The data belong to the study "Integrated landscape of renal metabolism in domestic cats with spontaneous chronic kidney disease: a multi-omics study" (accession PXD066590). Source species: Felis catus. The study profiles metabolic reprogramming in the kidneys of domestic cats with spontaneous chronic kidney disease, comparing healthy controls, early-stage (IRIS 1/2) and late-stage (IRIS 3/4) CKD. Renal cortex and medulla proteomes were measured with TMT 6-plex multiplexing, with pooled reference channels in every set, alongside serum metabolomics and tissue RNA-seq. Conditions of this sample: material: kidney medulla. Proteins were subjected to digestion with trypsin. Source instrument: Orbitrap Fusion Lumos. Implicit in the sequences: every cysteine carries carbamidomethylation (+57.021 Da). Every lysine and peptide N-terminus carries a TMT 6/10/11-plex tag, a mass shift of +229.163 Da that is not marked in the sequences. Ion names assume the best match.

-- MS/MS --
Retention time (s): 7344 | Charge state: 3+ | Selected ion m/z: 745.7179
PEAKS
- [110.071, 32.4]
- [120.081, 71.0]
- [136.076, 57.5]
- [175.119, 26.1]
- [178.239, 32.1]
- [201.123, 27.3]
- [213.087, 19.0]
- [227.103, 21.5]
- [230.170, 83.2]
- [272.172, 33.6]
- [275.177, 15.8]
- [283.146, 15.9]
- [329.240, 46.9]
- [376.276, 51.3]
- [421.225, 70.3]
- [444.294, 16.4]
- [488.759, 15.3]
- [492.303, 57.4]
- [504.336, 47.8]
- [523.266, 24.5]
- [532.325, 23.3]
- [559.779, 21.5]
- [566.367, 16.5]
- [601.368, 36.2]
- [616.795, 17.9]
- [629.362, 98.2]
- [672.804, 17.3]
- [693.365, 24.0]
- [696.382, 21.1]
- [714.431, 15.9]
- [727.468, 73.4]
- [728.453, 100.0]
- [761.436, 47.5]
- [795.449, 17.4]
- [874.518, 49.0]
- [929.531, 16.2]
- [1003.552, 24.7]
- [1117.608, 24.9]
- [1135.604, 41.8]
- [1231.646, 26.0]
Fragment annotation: imm. H at 110.07; imm. F at 120.08; imm. Y at 136.08; y1 at 175.12; int PD at 213.09; whole tag at 230.17; y2 at 272.17; b1 at 329.24; b5 2+ at 421.23; b2 at 492.30; y4 at 532.33; b7 2+ at 559.78; a3 at 601.37; b8 2+ at 616.80; b3 at 629.36; b9-NH3 2+ at 672.80; y6 at 761.44; y7 at 874.52; y8 at 1003.55; y9 at 1117.61; y10 at 1231.65
Leading candidate: VYHPDYNNELTQFLPR
Certainty: near certain, 99%
Modifications: only the fixed ones
Formula: C100[13C]4H152N25[15N]O29
Monoisotopic mass: 2234.1323 Da
Explained intensity: 60%